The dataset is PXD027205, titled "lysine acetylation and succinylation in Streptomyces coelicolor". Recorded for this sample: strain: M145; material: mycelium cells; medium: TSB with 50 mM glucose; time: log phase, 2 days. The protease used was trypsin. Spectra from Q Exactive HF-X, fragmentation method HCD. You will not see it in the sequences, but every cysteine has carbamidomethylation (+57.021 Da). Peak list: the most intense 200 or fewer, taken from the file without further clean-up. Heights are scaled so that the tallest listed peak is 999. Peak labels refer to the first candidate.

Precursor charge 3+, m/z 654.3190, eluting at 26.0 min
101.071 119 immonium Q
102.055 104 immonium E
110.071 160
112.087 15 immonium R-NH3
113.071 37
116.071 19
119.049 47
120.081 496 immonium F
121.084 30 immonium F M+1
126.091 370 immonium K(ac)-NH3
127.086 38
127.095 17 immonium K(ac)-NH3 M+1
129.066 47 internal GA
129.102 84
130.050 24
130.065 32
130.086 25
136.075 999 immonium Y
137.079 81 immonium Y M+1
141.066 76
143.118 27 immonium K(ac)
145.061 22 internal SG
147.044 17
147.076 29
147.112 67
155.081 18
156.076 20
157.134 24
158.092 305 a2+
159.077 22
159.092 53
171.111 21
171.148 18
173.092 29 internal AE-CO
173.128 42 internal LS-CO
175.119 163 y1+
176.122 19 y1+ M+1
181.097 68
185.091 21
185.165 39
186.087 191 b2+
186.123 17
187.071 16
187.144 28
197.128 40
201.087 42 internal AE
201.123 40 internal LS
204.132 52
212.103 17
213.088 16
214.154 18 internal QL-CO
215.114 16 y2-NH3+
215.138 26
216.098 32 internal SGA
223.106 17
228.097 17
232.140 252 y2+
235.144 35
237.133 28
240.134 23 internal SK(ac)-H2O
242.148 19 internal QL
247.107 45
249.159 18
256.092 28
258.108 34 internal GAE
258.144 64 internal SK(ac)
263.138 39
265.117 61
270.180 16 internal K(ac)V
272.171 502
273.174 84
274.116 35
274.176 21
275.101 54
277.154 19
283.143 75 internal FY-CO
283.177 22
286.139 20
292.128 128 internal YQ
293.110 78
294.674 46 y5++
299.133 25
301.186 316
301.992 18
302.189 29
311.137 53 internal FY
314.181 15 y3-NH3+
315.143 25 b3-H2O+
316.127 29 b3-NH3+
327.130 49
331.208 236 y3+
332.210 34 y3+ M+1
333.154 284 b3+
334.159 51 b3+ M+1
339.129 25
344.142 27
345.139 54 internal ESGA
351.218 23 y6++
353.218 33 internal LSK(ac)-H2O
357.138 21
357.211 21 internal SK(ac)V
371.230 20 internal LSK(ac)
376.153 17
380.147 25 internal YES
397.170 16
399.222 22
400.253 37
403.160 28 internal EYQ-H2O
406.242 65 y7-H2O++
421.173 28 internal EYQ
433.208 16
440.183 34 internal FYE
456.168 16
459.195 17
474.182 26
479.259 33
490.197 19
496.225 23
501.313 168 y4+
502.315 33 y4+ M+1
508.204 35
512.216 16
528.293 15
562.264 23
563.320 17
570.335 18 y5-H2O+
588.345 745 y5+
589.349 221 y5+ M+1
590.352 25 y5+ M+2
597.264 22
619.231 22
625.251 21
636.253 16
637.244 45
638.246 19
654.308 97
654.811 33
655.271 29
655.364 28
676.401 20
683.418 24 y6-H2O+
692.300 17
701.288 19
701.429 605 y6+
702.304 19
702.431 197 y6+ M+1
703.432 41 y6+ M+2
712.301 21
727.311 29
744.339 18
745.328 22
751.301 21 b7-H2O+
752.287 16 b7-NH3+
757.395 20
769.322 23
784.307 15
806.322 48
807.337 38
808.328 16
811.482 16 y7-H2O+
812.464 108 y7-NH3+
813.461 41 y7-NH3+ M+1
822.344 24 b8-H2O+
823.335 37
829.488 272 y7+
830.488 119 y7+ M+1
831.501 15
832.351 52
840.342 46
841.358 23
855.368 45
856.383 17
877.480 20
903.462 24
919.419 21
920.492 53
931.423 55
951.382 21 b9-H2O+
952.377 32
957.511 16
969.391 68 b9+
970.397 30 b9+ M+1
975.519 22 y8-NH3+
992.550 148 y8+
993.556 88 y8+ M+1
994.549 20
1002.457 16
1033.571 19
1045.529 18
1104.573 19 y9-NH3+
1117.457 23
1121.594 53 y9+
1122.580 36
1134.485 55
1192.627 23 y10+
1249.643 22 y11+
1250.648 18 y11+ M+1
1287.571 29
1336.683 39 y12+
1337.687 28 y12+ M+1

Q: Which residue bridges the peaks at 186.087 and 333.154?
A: A difference of 147.067 is observed; it matches phenylalanine (F), residue mass 147.068.

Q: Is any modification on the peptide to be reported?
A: Yes, namely acetylation on K14.

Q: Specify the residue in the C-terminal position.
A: R, that is, arginine.

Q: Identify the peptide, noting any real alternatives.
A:
1. NAFYESGAEYQLSK(ac)VGR [0.99]

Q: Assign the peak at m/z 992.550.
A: m/z 992.550: y8+, the last 8 residues (YQLSKVGR), charge 1+.